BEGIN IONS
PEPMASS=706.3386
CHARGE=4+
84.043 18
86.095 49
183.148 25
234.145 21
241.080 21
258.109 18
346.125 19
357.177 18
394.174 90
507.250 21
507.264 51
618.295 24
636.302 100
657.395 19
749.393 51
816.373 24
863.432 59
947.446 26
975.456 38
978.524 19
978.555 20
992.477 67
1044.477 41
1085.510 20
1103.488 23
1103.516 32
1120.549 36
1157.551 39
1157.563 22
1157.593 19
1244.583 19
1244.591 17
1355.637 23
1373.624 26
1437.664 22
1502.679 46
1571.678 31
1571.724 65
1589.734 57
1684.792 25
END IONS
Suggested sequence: PLFSSHM(ox)IDLSEESLQENIEIC(cam)SK
Match probability: 98%
Could also be: none found
Elemental formula: C120H192N30O44S2
Intensity explained: 80%
Bonds covered: 16 of 23
Protein match: Fructose-bisphosphate aldolase class 2 (fbaA, P0AB72)
Order taken from the database: P1-M7, S23-K24
Peak annotations: 636.30: y5, 394.17: y3, 992.48: y8, 1571.72: b14-H2O, 863.43: y7, 1589.73: b14, 749.39: y6, 507.26: y4, 86.10: imm(L/I), 1502.68: b13, 1044.48: b9, 975.46: y8-NH3, 1120.55: y9, 1103.52: y9-NH3, 947.45: y16++, 1373.62: b12, 1684.79: b15-H2O, 183.15: a2, 618.30: y5-H2O, 816.37: b7, 1355.64: b12-H2O, 1157.56: b10, 234.15: y2, 1085.51: b19-NH3++, 346.13: internal SEE, 258.11: internal QE, 357.18: internal ENI, 1244.59: b11

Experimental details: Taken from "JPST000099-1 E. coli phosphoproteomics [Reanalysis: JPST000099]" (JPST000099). Organism(s): Escherichia coli. Sample details: extract: phosphopeptide enrichment. The peptides result from digestion with trypsin. MS used: TripleTOF 5600.